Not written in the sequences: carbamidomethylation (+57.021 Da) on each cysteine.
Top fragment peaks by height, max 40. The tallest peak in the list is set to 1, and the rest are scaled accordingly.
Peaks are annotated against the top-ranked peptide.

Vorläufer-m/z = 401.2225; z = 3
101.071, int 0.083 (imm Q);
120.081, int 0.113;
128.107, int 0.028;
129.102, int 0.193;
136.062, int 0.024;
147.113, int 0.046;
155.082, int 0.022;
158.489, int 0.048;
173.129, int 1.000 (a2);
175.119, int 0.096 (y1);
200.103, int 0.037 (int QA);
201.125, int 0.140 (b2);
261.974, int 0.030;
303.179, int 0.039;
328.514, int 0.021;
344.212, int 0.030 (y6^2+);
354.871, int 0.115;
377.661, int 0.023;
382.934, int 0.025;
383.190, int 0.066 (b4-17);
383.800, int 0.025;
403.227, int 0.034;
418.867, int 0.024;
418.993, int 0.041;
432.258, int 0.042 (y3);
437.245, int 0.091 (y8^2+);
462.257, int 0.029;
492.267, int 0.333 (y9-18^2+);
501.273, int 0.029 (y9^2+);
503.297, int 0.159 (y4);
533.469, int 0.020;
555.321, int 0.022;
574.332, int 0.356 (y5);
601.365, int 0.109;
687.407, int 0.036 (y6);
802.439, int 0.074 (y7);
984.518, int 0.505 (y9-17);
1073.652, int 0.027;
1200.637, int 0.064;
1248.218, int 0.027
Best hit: SIQADIAAKER (secure, 99%)
PTMs: none
Chemical formula: C50H88N16O18
Taxon: Escherichia coli
Measured neutral mass: 1200.646 Da
Residues the ladder does not order: S1-I2, K9-E10

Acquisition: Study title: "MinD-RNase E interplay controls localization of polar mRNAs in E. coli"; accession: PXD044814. In terms of species, the sample is from Escherichia coli. The study asks which proteins localize E. coli mRNAs to the cell poles. Polar transcripts tagged with MS2 binding sites, or an untagged binding-site control, were expressed in a minicell-producing strain. Proteins bound to MS2-GFP were pulled down from purified minicells with anti-GFP and identified by LC-MS/MS. Sample conditions: strain: chi1488 (minicell-producing); material: minicells (cell poles); extract: anti-GFP pull-down of MS2-GFP-bound RNA, on-bead tryptic digest. Protein cleavage by trypsin. Acquisition instrument: Q Exactive Plus. Multiply charged fragments may be listed at their singly charged m/z, since the data were charge-deconvoluted.